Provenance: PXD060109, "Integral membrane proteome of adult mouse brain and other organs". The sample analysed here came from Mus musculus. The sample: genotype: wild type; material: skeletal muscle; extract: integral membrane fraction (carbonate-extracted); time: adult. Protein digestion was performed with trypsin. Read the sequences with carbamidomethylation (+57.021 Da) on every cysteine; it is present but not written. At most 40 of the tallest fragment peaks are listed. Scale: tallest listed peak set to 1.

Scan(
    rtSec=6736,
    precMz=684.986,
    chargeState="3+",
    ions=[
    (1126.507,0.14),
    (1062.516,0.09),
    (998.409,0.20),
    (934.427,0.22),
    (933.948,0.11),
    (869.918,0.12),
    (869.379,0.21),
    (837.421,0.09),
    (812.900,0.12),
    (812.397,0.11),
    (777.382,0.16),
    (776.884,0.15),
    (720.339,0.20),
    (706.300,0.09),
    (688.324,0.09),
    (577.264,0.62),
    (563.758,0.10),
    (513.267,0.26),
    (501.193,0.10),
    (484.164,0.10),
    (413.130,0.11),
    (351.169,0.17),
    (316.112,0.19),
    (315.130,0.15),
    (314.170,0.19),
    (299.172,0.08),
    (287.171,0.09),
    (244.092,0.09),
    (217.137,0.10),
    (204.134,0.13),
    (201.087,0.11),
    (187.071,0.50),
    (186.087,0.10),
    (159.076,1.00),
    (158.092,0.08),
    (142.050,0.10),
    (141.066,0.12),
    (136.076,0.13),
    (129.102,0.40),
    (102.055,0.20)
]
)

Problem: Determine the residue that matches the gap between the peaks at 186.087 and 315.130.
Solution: The spacing comes out at 129.043. That corresponds to glutamate (E), residue mass 129.043.

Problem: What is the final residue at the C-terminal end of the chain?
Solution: It is lysine (K).

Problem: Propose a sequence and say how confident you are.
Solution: NAES[+27.9949]AIEALKEYEPEM[+15.9949]GK
Match confidence: high

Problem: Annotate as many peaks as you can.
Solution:
y2	204.134
y3	351.169
y5	577.264
y6	706.300
y7	869.379
y8	998.409
y9	1126.507
y9^2	563.758
y12^2	720.339
y13^2	776.884
y14^2	812.397
y15^2	869.918
y16^2	934.427
b2	186.087
b3	315.130
b5	501.193
y1-18	129.102
y3-64	287.171
y5-64	513.267
b4-17	413.130
b5-17	484.164
a2	158.092
internal S[+27.9949]A-28	159.076
internal S[+27.9949]A	187.071
internal AE	201.087
internal AIE	314.170
internal AES[+27.9949]	316.112
E immonium	102.055
Y immonium	136.076
y13^2 13C	777.382
y14^2 13C	812.900